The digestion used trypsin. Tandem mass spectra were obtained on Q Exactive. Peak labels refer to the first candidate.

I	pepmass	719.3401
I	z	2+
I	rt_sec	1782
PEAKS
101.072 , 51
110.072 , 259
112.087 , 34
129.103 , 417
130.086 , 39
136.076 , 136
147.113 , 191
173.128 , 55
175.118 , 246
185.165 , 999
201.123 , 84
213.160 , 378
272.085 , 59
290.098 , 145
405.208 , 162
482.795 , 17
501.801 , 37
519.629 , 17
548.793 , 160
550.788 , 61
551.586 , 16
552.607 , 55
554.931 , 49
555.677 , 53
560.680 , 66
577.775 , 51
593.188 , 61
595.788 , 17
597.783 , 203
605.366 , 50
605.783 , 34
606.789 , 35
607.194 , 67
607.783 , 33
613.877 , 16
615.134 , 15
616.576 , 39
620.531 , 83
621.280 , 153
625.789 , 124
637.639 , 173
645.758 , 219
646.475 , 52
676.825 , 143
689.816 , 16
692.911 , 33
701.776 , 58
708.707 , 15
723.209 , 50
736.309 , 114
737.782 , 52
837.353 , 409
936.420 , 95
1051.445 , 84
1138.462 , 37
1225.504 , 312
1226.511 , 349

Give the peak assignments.
y1 +K	147.113
y4 +NGS	405.208
y6 +SE	621.280
y7 +D	736.309
y8 +T	837.353
y9 +V	936.420
y10 +D	1051.445
y11 +S	1138.462
y12 +S	1225.504
b2 +LV	213.160
y1-H2O	129.103
y1-NH3	130.086
a2	185.165
int. VT-CO	173.128
int. VT	201.123
int. SSD-H2O	272.085
int. SSD	290.098
y12 M+1	1226.511

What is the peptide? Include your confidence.
LVSSDVTDSENGSK [99%]

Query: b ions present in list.
b2.

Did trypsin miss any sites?
Zero missed sites.